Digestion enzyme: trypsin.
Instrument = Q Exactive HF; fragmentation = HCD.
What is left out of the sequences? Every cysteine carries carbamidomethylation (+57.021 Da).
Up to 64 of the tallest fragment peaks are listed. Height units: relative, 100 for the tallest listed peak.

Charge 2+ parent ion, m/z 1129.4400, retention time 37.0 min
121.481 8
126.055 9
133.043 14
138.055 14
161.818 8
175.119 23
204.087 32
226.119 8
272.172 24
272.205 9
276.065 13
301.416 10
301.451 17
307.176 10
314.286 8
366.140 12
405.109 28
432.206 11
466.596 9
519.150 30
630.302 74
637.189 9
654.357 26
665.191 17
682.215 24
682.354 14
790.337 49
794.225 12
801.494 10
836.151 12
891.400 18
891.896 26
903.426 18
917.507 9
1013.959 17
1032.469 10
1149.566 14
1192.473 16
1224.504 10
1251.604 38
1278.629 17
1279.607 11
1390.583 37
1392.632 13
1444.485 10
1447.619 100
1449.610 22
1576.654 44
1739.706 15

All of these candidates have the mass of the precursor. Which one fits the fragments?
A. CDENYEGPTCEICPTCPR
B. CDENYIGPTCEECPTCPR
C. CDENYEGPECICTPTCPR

Answer: A (CDENYEGPTCEICPTCPR). For the b and y ions, the match counts are 16 for A, 11 for B and 12 for C.

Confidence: secure
Ion assignments:
  133.04 a1
  175.12 y1
  272.17 y2
  276.07 b2
  405.11 b3
  432.21 y3
  519.15 b4
  630.30 y5
  665.19 b5-NH3
  682.22 b5
  790.34 y6
  794.23 b6-NH3
  903.43 y7
  1032.47 y8
  1192.47 y9
  1390.58 y11
  1447.62 y12
  1576.65 y13
  1739.71 y14